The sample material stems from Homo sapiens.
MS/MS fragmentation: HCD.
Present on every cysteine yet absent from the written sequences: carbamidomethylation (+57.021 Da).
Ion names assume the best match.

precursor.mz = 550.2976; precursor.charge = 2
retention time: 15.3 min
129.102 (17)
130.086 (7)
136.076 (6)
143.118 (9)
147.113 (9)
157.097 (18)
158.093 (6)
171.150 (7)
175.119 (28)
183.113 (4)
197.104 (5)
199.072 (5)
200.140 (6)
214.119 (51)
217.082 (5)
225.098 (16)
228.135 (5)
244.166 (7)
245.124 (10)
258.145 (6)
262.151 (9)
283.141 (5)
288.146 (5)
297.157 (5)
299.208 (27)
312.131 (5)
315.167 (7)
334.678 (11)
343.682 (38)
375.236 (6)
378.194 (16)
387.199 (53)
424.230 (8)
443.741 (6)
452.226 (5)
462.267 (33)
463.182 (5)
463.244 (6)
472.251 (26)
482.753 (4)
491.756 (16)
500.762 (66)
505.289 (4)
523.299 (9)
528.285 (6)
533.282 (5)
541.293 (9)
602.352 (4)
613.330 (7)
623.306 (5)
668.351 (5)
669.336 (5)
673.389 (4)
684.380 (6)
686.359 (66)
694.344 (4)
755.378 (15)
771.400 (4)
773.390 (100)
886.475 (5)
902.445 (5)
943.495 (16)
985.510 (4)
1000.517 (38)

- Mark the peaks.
  175.119 = y1 +R | 262.151 = y2 +S | 375.236 = y3 +I | 462.267 = y4 +S | 686.359 = y6 +HS | 343.682 = y6²⁺ | 773.390 = y7 +S | 387.199 = y7²⁺ | 886.475 = y8 +L | 443.741 = y8²⁺ | 943.495 = y9 +G | 472.251 = y9²⁺ | 1000.517 = y10 +G | 500.762 = y10²⁺ | 157.097 = b2 +VG | 214.119 = b3 +G | 463.244 = b10²⁺ | 158.093 = y1-NH3 | 245.124 = y2-NH3 | 668.351 = y6-H2O | 669.336 = y6-NH3 | 334.678 = y6-H2O²⁺ | 755.378 = y7-H2O | 378.194 = y7-H2O²⁺ | 491.756 = y10-H2O²⁺ | 533.282 = b6-H2O | 129.102 = a2 | 541.293 = prec-H2O²⁺ | 197.104 = int(SH-CO) | 225.098 = int(SH) | 228.135 = int(GGL) | 258.145 = int(GLS) | 312.131 = int(SHS) | 315.167 = int(GGLS)

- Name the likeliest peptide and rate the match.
  VGGLSHSSISR
Chance of being right: 0.99

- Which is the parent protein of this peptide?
  RAS guanyl-releasing protein 2 (RASGRP2, Q7LDG7), residues 247 to 257 (not unique: other genes encoding it, 1).

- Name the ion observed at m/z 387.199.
  The m/z 387.199 peak is y7²⁺, meaning the last 7 residues (SHSSISR), charge 2+.